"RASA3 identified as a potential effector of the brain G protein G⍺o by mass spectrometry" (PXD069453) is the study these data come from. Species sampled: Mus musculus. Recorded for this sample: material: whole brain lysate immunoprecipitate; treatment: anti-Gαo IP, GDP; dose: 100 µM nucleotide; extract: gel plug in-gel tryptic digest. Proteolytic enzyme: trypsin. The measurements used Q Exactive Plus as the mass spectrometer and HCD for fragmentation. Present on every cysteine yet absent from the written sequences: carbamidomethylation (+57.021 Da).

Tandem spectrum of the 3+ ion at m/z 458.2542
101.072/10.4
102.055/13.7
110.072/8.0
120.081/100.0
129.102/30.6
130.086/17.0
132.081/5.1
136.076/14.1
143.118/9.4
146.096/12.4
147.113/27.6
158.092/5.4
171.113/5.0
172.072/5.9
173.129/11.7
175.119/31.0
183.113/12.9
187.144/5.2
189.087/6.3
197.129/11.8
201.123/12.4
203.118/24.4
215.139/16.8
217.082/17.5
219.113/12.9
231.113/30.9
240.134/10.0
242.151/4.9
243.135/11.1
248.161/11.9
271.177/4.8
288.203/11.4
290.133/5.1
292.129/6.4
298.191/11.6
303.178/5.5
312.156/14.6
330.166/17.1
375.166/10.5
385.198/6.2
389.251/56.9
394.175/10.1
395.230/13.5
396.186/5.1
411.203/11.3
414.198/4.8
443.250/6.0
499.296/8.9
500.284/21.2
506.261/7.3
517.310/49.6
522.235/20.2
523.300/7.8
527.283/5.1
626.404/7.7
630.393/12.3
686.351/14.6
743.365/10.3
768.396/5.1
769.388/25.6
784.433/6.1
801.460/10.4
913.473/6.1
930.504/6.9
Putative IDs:
* ISELEGNLQTLR: 99%
Mods: none
Formula: C58H101N17O21
Calculated monoisotopic mass: 1371.7358 Da
Precursor error: +3.6 ppm
Bonds covered: 9 of 11
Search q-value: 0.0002
Order taken from the database: I1-S2, G6-N7
Fragment ions:
imm Q	101.072
imm E	102.055
y1-NH3	158.092
a2	173.129
y1	175.119
b2-H2O	183.113
b2	201.123
y2-NH3	271.177
y2	288.203
b3-H2O	312.156
b3	330.166
y3	389.251
internal LEGN	414.198
b4	443.250
y4-H2O	499.296
y4-NH3	500.284
y4	517.310
y5	630.393
y7-NH3	784.433
y7	801.460
y8-NH3	913.473
y8	930.504